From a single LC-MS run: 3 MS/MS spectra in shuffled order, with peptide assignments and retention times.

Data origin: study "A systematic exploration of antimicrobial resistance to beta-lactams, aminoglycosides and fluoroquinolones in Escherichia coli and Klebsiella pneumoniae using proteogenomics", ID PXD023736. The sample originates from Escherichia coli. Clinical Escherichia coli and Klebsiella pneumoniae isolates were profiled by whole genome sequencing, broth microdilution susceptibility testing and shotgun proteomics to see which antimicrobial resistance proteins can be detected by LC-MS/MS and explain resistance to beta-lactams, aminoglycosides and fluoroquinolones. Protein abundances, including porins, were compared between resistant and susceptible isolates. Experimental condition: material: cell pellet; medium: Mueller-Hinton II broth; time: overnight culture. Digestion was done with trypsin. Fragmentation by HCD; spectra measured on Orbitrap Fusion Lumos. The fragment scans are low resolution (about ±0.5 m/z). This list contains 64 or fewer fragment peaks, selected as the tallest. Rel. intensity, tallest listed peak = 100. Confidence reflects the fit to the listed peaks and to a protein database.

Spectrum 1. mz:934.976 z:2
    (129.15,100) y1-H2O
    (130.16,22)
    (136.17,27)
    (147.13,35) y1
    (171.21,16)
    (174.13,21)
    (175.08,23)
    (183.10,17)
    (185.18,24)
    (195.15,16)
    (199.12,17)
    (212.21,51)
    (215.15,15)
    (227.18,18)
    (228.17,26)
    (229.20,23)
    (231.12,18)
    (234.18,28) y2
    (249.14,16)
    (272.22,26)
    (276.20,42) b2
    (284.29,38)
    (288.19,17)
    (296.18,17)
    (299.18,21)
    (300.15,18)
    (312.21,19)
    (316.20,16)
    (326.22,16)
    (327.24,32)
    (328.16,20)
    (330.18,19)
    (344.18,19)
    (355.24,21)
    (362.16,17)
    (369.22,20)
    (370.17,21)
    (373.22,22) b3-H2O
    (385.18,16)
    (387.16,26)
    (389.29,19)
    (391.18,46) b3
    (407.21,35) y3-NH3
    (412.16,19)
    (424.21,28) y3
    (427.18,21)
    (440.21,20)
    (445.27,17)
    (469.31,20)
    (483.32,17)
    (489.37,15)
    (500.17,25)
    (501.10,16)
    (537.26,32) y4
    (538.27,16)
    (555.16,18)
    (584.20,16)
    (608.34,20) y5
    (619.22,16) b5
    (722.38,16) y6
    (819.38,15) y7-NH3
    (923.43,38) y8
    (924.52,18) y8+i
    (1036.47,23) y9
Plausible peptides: {"M(+15.99)KDIDTLISNNALW(+3.99)SK": "90%"}
Elution time: 45.0 minutes

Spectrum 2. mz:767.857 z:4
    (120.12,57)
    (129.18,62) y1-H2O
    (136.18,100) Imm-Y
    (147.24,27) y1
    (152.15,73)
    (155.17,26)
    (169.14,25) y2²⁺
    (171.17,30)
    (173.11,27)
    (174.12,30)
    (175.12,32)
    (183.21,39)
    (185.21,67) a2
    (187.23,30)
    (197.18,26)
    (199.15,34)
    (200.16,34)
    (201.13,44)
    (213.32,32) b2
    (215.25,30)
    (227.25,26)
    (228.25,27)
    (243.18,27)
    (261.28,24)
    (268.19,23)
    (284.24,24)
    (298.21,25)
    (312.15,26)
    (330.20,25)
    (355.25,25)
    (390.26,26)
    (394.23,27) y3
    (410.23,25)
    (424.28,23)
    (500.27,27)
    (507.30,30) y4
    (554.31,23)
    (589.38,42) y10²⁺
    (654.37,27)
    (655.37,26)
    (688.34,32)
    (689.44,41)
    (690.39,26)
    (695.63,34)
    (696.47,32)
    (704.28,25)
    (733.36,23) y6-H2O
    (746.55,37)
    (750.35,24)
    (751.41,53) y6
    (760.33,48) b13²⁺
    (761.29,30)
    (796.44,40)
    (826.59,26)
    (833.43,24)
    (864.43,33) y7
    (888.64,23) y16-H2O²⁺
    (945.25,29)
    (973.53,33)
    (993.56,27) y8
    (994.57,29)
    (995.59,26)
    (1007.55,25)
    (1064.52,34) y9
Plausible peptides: {"VIM(+15.99)EGHQGDEYDEALSTLAELEDIGW(+3.99)K": "85%", "another sequence or form": "15%"}
Elution time: 80.9 minutes

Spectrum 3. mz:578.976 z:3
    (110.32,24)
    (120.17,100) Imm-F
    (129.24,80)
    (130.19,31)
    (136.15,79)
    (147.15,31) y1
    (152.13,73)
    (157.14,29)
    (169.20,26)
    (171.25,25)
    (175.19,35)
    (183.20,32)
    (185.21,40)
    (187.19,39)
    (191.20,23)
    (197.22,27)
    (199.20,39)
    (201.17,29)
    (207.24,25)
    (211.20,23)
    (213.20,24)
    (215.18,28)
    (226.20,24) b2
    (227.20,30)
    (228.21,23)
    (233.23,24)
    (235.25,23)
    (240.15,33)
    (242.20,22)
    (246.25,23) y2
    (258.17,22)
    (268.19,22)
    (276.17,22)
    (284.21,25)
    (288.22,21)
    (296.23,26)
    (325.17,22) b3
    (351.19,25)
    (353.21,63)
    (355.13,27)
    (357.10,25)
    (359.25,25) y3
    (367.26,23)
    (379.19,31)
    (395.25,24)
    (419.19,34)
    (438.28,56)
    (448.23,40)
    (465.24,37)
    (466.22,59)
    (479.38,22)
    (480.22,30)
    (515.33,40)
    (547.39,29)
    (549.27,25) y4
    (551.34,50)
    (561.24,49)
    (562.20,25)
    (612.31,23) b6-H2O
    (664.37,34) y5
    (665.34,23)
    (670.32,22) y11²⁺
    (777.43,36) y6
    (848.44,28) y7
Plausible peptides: {"QPVASFEQALDW(+3.99)LVK": "90%"}
Elution time: 82.3 minutes